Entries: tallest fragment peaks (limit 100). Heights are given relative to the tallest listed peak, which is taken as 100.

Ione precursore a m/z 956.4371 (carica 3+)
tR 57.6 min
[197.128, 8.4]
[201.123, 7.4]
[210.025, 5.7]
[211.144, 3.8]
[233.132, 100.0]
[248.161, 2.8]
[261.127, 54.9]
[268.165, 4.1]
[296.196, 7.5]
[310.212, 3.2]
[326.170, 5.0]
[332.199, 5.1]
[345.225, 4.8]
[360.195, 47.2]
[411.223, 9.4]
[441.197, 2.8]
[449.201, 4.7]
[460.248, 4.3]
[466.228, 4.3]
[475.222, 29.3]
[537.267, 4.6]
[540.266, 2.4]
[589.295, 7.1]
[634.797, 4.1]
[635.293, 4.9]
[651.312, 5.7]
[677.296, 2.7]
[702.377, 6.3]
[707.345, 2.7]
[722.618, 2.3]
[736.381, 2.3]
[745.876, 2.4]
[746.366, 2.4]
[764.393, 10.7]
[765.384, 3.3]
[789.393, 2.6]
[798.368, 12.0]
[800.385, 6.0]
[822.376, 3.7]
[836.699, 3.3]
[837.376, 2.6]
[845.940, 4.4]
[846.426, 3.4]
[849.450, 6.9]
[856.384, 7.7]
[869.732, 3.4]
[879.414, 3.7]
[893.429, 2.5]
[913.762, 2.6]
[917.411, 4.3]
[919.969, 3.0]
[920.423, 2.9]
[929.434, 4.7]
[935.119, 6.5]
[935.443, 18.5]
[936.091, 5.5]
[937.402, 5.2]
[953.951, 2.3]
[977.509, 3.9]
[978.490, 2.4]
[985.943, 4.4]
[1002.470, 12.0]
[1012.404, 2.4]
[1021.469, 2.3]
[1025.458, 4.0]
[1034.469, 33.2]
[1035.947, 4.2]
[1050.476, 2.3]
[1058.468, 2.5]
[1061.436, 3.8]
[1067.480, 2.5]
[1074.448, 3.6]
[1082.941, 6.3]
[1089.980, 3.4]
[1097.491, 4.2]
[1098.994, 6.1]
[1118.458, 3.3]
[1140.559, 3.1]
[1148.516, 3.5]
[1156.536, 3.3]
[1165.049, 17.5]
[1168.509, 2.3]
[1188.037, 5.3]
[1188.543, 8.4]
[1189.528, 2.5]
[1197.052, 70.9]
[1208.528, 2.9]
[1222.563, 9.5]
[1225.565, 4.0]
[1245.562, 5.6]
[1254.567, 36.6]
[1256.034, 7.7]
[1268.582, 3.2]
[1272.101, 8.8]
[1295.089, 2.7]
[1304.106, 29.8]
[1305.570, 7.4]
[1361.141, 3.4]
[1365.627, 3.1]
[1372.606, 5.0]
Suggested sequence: M(+15.99)IVDPVEPHGEMKFQWDLNAWT(+79.97)K - about even, 40%
Neutral mass: 2866.289 Da
Identified fragments:
m/z 233.132: a2
m/z 1197.052: y19(2+)
m/z 261.127: b2
m/z 360.195: b3
m/z 1254.567: y20(2+)
m/z 1034.469: y16(2+)
m/z 1304.106: y21(2+)
m/z 475.222: b4
m/z 1188.543: y19-NH3(2+)
m/z 197.128: b2-CH4SO
m/z 296.196: b3-CH4SO
m/z 1098.994: y17(2+)
m/z 800.385: b7
m/z 1245.562: y20-H2O(2+)
m/z 1188.037: y19-H2O(2+)
m/z 332.199: a3
m/z 326.170: internal PVE
m/z 537.267: b10-H2O(2+)
m/z 985.943: y15(2+)
m/z 917.411: y14(2+)
m/z 1025.458: y16-H2O(2+)
m/z 879.414: b8-H2O
m/z 1148.516: y18(2+)
m/z 1089.980: y17-H2O(2+)
m/z 869.732: y21(3+)
m/z 1295.089: y21-H2O(2+)

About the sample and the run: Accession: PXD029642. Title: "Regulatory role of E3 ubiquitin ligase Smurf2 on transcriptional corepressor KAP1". The sample was sourced from Homo sapiens. Sample details: strain: HEK293T; material: cells; genotype: FLAG-KAP1 overexpression. Proteolysis: trypsin. How were the spectra acquired? On Q Exactive, using HCD.